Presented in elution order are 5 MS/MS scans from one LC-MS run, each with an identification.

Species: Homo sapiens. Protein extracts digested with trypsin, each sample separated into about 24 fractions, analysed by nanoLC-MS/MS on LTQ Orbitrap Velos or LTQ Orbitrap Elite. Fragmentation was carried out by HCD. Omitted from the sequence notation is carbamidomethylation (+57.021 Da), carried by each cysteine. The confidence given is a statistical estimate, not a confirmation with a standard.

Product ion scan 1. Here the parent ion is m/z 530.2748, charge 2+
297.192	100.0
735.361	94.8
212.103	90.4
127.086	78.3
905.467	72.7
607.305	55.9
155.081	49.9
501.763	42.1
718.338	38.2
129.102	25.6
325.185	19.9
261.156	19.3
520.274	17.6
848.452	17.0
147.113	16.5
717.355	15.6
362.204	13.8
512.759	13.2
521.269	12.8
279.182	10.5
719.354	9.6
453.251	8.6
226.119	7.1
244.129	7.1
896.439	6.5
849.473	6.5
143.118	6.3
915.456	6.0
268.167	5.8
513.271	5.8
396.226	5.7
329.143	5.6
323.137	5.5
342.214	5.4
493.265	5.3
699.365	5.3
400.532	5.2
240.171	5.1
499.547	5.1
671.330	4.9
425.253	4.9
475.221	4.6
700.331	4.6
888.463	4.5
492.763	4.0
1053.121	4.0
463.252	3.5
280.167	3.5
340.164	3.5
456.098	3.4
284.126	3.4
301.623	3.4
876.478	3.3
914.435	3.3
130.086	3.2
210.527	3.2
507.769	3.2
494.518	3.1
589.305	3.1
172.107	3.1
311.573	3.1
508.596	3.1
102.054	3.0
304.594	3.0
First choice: GPGIQSGTTNK, probability 0.99
PTMs: none
Theoretical neutral mass: 1058.5356 Da
Backbone bonds with an ion: 10 of 10
From protein: Filamin-A (FLNA, P21333)
Observed mass: 1058.535 Da
Annotation: 127.09 -> a_2; 129.10 -> y_1-H2O; 130.09 -> y_1-NH3; 147.11 -> y_1; 155.08 -> b_2; 212.10 -> b_3; 244.13 -> y_2-NH3; 261.16 -> y_2; 268.17 -> int. PGI; 297.19 -> a_4; 325.19 -> b_4; 362.20 -> y_3; 396.23 -> int. PGIQ; 425.25 -> a_5; 453.25 -> b_5; 463.25 -> y_4; 492.76 -> y_10-H2O(2+); 501.76 -> y_10(2+); 520.27 -> y_5; 521.27 -> parent-H2O(2+); 607.31 -> y_6; 717.36 -> y_7-H2O; 718.34 -> y_7-NH3; 735.36 -> y_7; 848.45 -> y_8; 905.47 -> y_9

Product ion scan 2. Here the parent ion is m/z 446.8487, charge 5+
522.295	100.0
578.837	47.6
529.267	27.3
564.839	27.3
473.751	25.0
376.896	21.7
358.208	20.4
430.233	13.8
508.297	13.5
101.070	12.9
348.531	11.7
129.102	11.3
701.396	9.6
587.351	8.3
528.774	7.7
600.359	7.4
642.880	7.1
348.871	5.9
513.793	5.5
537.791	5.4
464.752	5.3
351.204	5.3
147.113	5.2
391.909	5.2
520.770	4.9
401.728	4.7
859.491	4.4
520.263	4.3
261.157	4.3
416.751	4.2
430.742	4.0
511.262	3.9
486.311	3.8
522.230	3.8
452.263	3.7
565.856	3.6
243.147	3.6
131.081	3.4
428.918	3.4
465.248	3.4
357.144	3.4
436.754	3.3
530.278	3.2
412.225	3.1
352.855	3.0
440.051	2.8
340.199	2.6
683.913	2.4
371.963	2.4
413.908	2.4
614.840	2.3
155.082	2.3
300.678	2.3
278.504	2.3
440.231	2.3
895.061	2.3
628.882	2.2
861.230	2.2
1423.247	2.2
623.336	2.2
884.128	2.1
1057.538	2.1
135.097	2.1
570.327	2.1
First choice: PSRVRVHGPGIQSGTTNKPNK, probability 0.99
PTMs: none
Theoretical neutral mass: 2229.2090 Da
Backbone bonds with an ion: 12 of 20
From protein: Filamin-A (FLNA, P21333)
Observed mass: 2229.207 Da
Annotation: 101.07 -> imm Q; 129.10 -> y_1-H2O; 131.08 -> y_2(2+); 147.11 -> y_1; 155.08 -> int. GP; 243.15 -> y_2-H2O; 261.16 -> y_2; 300.68 -> y_5(2+); 340.20 -> y_3-H2O; 348.53 -> b_10(3+); 351.20 -> y_6(2+); 358.21 -> y_3; 401.73 -> y_7(2+); 416.75 -> b_7(2+); 428.92 -> b_12(3+); 430.23 -> y_8(2+); 436.75 -> b_8-NH3(2+); 464.75 -> y_9-H2O(2+); 473.75 -> y_9(2+); 486.31 -> y_4; 513.79 -> b_10-NH3(2+); 522.30 -> b_10(2+); 528.77 -> y_10-H2O(2+); 529.27 -> y_10-NH3(2+); 537.79 -> y_10(2+); 570.33 -> b_11-NH3(2+); 578.84 -> b_11(2+); 642.88 -> b_12(2+); 701.40 -> y_6; 1057.54 -> y_10-NH3

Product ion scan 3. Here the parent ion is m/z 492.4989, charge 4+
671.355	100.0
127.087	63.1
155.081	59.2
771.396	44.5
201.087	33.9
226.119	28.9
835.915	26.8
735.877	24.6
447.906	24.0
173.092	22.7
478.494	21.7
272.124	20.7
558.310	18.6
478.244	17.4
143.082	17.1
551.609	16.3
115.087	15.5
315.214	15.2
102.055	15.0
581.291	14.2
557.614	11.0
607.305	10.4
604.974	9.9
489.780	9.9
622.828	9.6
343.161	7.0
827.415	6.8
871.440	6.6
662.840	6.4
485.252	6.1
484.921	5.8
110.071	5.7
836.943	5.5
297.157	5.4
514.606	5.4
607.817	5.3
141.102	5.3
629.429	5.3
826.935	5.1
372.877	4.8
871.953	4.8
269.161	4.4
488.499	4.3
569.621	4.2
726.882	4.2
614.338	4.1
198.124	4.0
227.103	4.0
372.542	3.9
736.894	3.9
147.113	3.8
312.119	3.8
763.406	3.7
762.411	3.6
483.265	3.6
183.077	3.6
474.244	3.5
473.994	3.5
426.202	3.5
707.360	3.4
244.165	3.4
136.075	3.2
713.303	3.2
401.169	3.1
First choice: GPAAEAEPEHSFDGLRRK, probability 0.99
PTMs: none
Theoretical neutral mass: 1965.9657 Da
Backbone bonds with an ion: 12 of 17
From protein: Plectin (PLEC, Q15149)
Observed mass: 1965.966 Da
Annotation: 102.06 -> imm E; 110.07 -> imm H; 115.09 -> int. AA-CO; 127.09 -> a_2; 143.08 -> int. AA; 147.11 -> y_1; 155.08 -> b_2; 173.09 -> int. AE-CO; 183.08 -> int. AE-H2O; 198.12 -> a_3; 201.09 -> int. AE; 226.12 -> b_3; 227.10 -> int. EP; 269.16 -> a_4; 272.12 -> int. AAE; 297.16 -> b_4; 315.21 -> y_5(2+); 343.16 -> int. AAEA; 372.54 -> y_9(3+); 372.88 -> y_9(3+) isotope; 401.17 -> int. AEAE; 426.20 -> b_5; 447.91 -> y_11(3+); 478.24 -> y_17(4+); 478.49 -> y_17(4+) isotope; 489.78 -> y_8(2+); 514.61 -> y_13(3+); 557.61 -> y_14(3+); 558.31 -> y_9(2+); 581.29 -> y_15(3+); 604.97 -> y_16(3+); 622.83 -> y_10(2+); 629.43 -> y_5; 662.84 -> y_11-NH3(2+); 671.36 -> y_11(2+); 726.88 -> y_12-H2O(2+); 735.88 -> y_12(2+); 771.40 -> y_13(2+); 827.42 -> y_14-NH3(2+); 835.92 -> y_14(2+); 871.44 -> y_15(2+)

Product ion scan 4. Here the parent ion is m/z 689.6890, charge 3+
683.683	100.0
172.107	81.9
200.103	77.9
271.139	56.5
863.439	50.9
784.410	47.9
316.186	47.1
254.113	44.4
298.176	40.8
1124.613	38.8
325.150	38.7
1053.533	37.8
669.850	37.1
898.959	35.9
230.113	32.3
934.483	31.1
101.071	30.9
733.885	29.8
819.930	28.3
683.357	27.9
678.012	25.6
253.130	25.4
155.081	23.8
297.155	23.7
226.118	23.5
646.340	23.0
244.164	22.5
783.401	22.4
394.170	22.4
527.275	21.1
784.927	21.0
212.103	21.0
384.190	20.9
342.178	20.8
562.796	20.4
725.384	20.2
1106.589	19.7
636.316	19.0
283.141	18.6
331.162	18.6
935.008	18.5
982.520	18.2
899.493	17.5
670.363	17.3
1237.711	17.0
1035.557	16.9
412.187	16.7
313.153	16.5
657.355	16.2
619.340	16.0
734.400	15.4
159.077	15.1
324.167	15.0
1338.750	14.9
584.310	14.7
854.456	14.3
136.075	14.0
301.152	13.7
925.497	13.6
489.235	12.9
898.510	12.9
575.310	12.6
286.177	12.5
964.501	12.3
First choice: QAAASATQTIAAAQ(deam)HAASTPKA, probability 0.90
PTMs: deamidation on Q14
Theoretical neutral mass: 2066.0392 Da
Backbone bonds with an ion: 10 of 21
From protein: Talin-1 (TLN1, Q9Y490)
Observed mass: 2066.045 Da
Annotation: 101.07 -> a_1; 159.08 -> int. AS; 172.11 -> a_2; 200.10 -> b_2; 212.10 -> int. TQ-H2O; 230.11 -> int. TQ; 253.13 -> b_3-H2O; 254.11 -> b_3-NH3; 271.14 -> b_3; 283.14 -> int. ATQ-H2O; 286.18 -> int. TIA; 298.18 -> y_3-NH3; 301.15 -> int. ATQ; 313.15 -> int. TQT-H2O; 324.17 -> b_4-H2O; 325.15 -> b_4-NH3; 331.16 -> int. TQT; 342.18 -> b_4; 412.19 -> b_5-NH3; 527.28 -> y_11(2+); 562.80 -> y_12(2+); 619.34 -> y_13(2+); 669.85 -> y_14(2+); 683.68 -> parent-H2O(3+); 725.38 -> y_15-NH3(2+); 733.89 -> y_15(2+); 784.41 -> y_16(2+); 819.93 -> y_17(2+); 863.44 -> y_18(2+); 898.96 -> y_19(2+); 934.48 -> y_20(2+); 964.50 -> y_10-H2O; 1053.53 -> y_11

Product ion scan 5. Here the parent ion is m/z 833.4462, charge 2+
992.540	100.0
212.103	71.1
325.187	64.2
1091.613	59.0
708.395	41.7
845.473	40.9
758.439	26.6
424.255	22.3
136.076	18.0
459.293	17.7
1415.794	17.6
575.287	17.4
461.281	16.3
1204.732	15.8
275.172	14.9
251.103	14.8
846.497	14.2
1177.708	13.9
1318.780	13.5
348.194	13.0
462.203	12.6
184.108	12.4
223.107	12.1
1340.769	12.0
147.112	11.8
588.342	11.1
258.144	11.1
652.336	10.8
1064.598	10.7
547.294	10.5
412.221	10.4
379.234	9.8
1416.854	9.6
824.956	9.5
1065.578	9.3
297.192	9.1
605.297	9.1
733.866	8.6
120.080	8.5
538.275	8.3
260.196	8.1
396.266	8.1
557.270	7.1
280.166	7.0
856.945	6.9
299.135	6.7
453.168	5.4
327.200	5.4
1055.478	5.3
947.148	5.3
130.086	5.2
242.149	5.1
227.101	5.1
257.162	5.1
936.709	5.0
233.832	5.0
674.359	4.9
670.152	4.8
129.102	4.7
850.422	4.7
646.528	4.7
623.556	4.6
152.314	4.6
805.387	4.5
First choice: YSPNLVFSGIEAIQK, probability 0.99
PTMs: none
Theoretical neutral mass: 1664.8774 Da
Backbone bonds with an ion: 10 of 14
From protein: Integrin alpha-1 (ITGA1, P56199)
Observed mass: 1664.878 Da
Annotation: 120.08 -> imm F; 129.10 -> y_1-H2O; 130.09 -> y_1-NH3; 136.08 -> imm Y; 147.11 -> y_1; 184.11 -> int. PN-CO; 212.10 -> int. PN; 223.11 -> a_2; 242.15 -> int. IQ; 251.10 -> b_2; 257.16 -> y_2-H2O; 258.14 -> y_2-NH3; 275.17 -> y_2; 299.14 -> int. SPN; 325.19 -> int. PNL; 412.22 -> int. SPNL; 424.26 -> int. PNLV; 459.29 -> y_4; 462.20 -> b_4; 557.27 -> b_5-H2O; 575.29 -> b_5; 588.34 -> y_5; 674.36 -> b_6; 708.40 -> y_13(2+); 758.44 -> y_7; 845.47 -> y_8; 992.54 -> y_9; 1091.61 -> y_10; 1415.79 -> y_13